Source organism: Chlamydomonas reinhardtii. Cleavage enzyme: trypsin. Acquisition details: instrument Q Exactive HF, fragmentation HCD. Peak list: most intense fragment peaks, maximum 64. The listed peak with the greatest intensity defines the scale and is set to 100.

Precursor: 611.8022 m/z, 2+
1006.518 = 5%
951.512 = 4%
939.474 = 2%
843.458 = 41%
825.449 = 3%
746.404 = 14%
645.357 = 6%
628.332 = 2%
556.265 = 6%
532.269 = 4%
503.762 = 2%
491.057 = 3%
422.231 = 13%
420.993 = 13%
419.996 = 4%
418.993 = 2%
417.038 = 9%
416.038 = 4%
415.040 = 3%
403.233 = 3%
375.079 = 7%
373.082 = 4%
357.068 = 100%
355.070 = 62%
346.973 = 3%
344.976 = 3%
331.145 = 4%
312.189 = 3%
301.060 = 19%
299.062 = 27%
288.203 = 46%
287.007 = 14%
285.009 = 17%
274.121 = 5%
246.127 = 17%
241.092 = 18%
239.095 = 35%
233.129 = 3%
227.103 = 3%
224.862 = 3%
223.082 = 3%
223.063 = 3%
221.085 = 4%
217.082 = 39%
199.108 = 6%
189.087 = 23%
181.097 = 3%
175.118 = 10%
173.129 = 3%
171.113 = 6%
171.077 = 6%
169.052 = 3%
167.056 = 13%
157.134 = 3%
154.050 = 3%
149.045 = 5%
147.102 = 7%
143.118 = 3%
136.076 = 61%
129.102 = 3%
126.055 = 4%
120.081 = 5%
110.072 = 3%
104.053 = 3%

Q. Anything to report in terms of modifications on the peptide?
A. No, there is none to report.

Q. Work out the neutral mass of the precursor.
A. The m/z less the proton mass (1.00728), all multiplied by 2, is 1221.590 Da.

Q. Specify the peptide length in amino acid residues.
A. Residues: 10.

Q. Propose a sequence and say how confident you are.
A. SEYPTLEDIR, 99%

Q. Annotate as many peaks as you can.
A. 136.08 is imm(Y); 175.12 is y1+; 189.09 is a2+; 217.08 is b2+; 288.20 is y2+; 312.19 is internal-PTL; 403.23 is y3+; 422.23 is y7++; 503.76 is y8++; 532.27 is y4+; 556.27 is internal-PTLED; 628.33 is y5-NH3+; 645.36 is y5+; 746.40 is y6+; 825.45 is y7-H2O+; 843.46 is y7+; 1006.52 is y8+